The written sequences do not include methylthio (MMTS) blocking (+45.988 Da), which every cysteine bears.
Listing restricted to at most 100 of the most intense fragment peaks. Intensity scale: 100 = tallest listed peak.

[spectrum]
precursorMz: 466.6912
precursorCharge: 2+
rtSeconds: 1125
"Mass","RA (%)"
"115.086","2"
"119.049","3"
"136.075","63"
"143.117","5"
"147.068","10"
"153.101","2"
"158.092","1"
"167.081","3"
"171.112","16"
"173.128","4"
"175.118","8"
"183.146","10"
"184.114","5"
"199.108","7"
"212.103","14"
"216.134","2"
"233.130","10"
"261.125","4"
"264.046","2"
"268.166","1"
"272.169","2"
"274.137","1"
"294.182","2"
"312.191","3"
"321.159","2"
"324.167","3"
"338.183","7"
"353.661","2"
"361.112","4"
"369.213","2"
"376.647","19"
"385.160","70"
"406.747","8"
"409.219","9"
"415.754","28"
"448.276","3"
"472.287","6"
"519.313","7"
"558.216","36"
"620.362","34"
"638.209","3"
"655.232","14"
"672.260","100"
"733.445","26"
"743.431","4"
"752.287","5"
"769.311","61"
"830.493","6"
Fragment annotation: imm Y at 136.075; y1-NH3 at 158.092; y1 at 175.118; int. PN at 212.103; a2 at 233.130; b2 at 261.125; int. NC at 264.046; y2-NH3 at 321.159; y2 at 338.183; y6-NH3^2+ at 376.647; y6^2+ at 385.160; y3 at 409.219; y4 at 558.216; y5-NH3 at 655.232; y5 at 672.260; y6-NH3 at 752.287; y6 at 769.311
Best candidate: YPNCAYR
Confidence: secure, 99%
Modified residues: only the fixed ones | Elemental formula: C40H57N11O11S2 | Monoisotopic mass: 931.3680 Da | Precursor mass error: -0.2 ppm | Matched intensity: 66% | Precursor neutral mass: 931.368 Da

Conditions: Species: Homo sapiens. Sample details: material: amniotic fluid. Enzyme: trypsin. Which instrument? Orbitrap Exploris 480.